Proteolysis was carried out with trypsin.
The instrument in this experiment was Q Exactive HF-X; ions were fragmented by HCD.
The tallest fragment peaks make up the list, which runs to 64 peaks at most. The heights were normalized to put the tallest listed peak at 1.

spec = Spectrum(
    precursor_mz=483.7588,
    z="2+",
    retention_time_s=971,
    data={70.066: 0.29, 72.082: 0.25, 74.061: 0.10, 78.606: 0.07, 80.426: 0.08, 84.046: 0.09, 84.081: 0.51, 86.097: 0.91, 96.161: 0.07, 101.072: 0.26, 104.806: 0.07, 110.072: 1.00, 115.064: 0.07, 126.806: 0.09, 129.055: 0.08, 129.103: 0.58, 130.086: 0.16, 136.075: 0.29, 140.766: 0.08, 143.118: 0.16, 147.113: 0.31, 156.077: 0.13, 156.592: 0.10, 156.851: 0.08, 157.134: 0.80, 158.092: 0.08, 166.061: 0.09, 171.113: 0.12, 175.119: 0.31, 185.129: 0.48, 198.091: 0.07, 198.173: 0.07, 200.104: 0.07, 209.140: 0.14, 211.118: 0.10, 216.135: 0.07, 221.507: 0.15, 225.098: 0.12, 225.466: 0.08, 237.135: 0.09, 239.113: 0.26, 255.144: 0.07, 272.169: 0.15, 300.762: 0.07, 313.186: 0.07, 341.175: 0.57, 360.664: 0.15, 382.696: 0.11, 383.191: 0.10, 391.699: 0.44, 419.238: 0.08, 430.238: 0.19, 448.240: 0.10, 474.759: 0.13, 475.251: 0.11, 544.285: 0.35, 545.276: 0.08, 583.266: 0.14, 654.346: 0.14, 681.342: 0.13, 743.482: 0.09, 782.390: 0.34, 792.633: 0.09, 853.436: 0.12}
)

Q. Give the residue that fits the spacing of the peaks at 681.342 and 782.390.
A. Measured gap 101.048 versus residue mass 101.048: a match to threonine (T).

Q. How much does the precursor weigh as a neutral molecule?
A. From (m/z − 1.00728) × 2 we get 965.503 Da.

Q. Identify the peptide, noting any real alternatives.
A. ALTHNGTPR - near certain

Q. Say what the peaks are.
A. 70.066 = imm P, 74.061 = imm T, 86.097 = imm L/I, 110.072 = imm H, 157.134 = a2+, 158.092 = y1-NH3+, 175.119 = y1+, 185.129 = b2+, 211.118 = internal-TH-CO, 239.113 = internal-TH, 255.144 = y2-NH3+, 272.169 = y2+, 341.175 = y6++, 382.696 = y7-H2O++, 391.699 = y7++, 430.238 = y4+, 448.240 = y8++, 474.759 = precursor-H2O++, 475.251 = precursor-NH3++, 544.285 = y5+, 681.342 = y6+, 782.390 = y7+

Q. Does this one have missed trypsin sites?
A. No site was missed.

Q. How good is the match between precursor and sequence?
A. The theoretical value, m/z 483.7594, yields a relative error of -1.3 ppm.

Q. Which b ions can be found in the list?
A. b2.

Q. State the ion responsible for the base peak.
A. m/z 110.072: imm H, the immonium ion of histidine.